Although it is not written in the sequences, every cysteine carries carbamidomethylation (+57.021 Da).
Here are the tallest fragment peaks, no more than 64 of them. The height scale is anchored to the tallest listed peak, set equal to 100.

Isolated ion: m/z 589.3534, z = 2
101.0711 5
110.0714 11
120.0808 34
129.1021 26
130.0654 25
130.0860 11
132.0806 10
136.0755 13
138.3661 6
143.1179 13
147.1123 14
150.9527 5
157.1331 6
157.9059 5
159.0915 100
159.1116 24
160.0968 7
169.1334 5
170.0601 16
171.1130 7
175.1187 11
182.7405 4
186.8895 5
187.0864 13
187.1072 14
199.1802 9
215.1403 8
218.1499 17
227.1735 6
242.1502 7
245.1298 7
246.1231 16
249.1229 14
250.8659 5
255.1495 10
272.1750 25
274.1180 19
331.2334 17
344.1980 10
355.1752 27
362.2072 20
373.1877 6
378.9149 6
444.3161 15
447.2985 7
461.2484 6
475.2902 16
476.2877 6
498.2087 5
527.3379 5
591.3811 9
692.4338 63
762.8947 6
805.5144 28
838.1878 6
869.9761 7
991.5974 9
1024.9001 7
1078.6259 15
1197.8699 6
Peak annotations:
ion	m/z
y1+ +K	147.1123
y2+ +A	218.1499
y3+ +L	331.2334
y4+ +L	444.3161
y5+ +F	591.3811
y6+ +T	692.4338
y7+ +I	805.5144
y8+ +W	991.5974
y9+ +S	1078.6259
b2+ +VS	187.1072
b3+ +W	373.1877
y1-H2O+	129.1021
y1-NH3+	130.0860
b3-H2O+	355.1752
a2+	159.1116
int. LL-CO	199.1802
int. IT	215.1403
int. LL	227.1735
int. SW-CO	246.1231
int. TF	249.1229
int. SW	274.1180
int. ITF-H2O	344.1980
int. ITF	362.2072
int. ITFL	475.2902
immonium F	120.0808
immonium W	159.0915
immonium W iso1	160.0968
Potential peptides:
1. VSWITFLLAK	confident, 99%
Formula: C59H92N12O13 | Error: +1.3 ppm | Explained intensity: 66% | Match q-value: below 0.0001 | Protein: Retinoblastoma-associated protein (RB1, P06400) | Residues: 193-202

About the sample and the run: Sample: Homo sapiens. Conditions of this sample: strain: VCaP; material: prostate cancer cell line. The sample was digested using trypsin. Instrument = Q Exactive Plus; fragmentation = HCD.